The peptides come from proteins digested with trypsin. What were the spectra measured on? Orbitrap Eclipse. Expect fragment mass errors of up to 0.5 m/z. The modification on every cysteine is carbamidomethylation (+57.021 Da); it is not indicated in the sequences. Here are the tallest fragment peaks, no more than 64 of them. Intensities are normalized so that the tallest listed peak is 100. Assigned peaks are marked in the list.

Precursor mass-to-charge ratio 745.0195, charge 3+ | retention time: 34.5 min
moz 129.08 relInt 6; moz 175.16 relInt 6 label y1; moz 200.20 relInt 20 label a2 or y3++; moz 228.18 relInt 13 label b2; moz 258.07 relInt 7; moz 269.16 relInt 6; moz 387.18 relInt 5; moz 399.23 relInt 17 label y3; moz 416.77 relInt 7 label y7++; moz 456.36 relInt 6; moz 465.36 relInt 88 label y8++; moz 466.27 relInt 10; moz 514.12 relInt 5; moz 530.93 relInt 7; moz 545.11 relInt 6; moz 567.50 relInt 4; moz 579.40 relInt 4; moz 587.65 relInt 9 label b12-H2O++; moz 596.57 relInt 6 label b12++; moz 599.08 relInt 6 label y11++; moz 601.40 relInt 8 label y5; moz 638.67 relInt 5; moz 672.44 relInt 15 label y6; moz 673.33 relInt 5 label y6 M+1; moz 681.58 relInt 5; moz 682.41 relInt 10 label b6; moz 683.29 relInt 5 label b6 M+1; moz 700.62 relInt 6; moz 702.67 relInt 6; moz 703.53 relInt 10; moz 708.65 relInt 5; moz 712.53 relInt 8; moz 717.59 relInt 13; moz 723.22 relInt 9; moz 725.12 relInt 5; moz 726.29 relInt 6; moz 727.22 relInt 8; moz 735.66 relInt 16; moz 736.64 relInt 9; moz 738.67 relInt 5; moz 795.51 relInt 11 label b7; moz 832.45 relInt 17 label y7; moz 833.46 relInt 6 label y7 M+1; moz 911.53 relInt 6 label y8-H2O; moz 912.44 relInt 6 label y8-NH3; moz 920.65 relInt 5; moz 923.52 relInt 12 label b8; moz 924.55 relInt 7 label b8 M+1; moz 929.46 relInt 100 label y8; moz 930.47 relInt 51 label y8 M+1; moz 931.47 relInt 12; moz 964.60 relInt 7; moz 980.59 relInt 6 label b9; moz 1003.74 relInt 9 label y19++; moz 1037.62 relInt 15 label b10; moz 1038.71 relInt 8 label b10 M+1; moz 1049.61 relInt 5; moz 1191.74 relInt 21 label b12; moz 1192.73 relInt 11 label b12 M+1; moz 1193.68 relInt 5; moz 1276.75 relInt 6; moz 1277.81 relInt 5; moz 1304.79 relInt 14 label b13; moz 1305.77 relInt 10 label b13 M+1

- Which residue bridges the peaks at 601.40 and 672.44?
  Here the gap is 71.04, a match for alanine (A) with its residue mass of 71.04.

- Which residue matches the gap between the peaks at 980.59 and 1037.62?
  Taking the difference yields 57.03, in agreement with glycine (G), residue mass 57.02.

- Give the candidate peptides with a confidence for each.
  NLESTHLQGGPGIPCASDHSR
Reliability: almost certain, 99%
Other candidates: none